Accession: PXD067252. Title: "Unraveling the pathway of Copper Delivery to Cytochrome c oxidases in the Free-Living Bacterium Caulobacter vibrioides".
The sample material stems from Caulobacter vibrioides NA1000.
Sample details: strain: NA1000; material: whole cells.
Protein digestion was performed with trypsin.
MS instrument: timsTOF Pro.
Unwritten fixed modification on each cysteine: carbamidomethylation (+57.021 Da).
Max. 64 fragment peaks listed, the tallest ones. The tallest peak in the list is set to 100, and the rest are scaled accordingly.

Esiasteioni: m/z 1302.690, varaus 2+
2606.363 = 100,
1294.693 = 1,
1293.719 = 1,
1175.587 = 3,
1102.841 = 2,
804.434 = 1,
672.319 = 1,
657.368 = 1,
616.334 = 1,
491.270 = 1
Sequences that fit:
1) EIAAAYIASGLDPDKATIFPQSAVR	tentative, 60%
2) none of these	tentative, 40%
Measured neutral mass: 2603.365 Da
Peak identities: 1175.587 is b12; 657.368 is y6; 804.434 is y7